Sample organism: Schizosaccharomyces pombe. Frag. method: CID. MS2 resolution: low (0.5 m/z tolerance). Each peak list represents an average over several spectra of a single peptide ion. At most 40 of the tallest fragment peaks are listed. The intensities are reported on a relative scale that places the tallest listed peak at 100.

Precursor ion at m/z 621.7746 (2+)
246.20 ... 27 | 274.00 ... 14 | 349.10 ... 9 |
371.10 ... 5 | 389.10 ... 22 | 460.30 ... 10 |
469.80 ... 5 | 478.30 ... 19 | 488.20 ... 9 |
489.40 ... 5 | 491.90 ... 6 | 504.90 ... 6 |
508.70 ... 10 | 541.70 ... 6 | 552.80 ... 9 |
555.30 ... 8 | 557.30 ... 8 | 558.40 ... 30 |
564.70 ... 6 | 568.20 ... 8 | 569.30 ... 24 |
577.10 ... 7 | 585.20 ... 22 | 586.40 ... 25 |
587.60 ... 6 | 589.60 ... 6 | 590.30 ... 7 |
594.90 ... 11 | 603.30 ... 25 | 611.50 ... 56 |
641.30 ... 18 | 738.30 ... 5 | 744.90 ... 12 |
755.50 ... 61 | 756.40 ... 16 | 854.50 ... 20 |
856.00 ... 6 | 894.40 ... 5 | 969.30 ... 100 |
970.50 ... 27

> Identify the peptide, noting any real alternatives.
#1 C[Carbamidomethyl]IDVNYESSR | 99%

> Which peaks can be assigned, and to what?
246.20 (a2); 274.00 (b2); 349.10 (y3); 371.10 (b3-H2O); 389.10 (b3); 460.30 (a4 or y4-H2O); 478.30 (y4); 488.20 (b4); 541.70 (y9²⁺); 585.20 (b5-NH3); 641.30 (y5); 738.30 (y6-NH3); 755.50 (y6); 756.40 (y6 M+1); 854.50 (y7); 894.40 (b7); 969.30 (y8)

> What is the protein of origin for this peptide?
Ubiquitin carboxyl-terminal hydrolase 15 (ubp15, Q9UTT1), residues 350 to 359.

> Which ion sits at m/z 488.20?
That's b4 at m/z 488.20, in other words the first 4 residues (CIDV), charge 1+.

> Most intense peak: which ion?
m/z 969.30 is assigned as y8, that is, the last 8 residues (DVNYESSR), charge 1+.

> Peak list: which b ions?
b2, b3, b4 and b7.